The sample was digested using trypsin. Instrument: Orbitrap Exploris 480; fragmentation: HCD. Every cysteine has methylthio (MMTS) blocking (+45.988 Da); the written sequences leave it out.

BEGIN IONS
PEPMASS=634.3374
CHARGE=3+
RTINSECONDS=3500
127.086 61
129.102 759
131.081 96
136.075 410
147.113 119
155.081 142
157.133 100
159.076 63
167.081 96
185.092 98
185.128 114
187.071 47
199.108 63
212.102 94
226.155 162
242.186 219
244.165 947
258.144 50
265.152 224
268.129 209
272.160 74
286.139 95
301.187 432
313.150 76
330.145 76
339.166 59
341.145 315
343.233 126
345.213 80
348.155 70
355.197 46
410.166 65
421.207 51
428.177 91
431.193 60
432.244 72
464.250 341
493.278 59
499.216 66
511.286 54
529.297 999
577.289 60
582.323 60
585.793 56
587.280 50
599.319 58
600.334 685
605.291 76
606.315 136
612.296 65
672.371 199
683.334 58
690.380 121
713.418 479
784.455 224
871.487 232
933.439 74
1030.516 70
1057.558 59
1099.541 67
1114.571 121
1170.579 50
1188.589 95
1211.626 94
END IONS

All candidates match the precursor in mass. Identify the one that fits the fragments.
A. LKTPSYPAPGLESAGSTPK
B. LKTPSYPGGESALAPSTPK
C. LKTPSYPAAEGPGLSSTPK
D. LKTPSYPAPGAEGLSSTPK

B
Totals of matched b and y ions: 10 for A, 19 for B, 10 for C and 10 for D.

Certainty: very strong, 99%
Ions assigned: y5 529.30, y2 244.17, y1-H2O 129.10, y6 600.33, y7 713.42, immonium Y 136.08, int(PGGE) 341.15, y9 871.49, y8 784.46, y5^2+ 265.15, b2 242.19, int(TPS-H2O) 268.13, b6-H2O 672.37, y2-H2O 226.16, int(PG) 155.08, y13^2+ 606.32, b3 343.23, b6 690.38, y12 1114.57, y1 147.11, int(AL) 185.13, int(AL-CO) 157.13, int(PS) 185.09, int(PS-H2O) 167.08, int(SA-CO) 131.08, b12 1188.59, int(TPS) 286.14, int(PGG) 212.10, y13 1211.63, int(PGGES) 428.18, y3 345.21, int(PSY-H2O) 330.15, int(SAL) 272.16, y4 432.24, int(PSY) 348.16, b10 1030.52, b11-H2O 1099.54, int(PGGESA) 499.22, int(SA) 159.08, int(TP) 199.11, int(PG-CO) 127.09, y6-H2O 582.32, y11 1057.56, b12-H2O^2+ 585.79, y5-H2O 511.29, b12-H2O 1170.58, int(GE) 187.07